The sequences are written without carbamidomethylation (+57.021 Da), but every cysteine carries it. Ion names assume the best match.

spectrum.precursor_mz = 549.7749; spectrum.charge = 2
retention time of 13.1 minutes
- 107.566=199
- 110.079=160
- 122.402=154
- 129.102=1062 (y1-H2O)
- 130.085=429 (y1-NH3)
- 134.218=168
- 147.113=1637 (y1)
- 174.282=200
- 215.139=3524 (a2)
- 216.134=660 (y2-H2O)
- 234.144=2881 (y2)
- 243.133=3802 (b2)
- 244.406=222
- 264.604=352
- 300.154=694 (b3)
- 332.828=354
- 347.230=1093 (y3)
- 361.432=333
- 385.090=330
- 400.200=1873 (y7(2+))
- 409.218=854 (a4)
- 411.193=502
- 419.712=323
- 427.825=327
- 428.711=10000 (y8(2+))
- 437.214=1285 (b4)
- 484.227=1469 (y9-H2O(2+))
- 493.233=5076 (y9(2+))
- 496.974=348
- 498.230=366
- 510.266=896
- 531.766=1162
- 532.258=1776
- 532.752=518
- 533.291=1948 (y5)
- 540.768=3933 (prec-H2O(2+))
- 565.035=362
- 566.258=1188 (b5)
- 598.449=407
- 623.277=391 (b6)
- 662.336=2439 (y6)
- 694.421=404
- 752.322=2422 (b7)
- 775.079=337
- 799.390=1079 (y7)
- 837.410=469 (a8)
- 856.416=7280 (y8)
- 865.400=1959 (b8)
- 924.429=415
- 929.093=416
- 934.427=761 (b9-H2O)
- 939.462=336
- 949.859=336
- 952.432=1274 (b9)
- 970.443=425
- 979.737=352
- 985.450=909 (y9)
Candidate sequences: {"LEGHEGEISK": "confident"}
Modified residues: none; Formula: C46H75N13O18; Calculated monoisotopic mass: 1097.5353 Da; Mass error: -0.1 ppm; Bond coverage: 9 of 9; Observed mass: 1097.535 Da; Order not shown by the fragments: none

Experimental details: Recorded for this sample: run type: standard. MS2 fragmentation method: HCD. These are synthetic peptides, not a digest.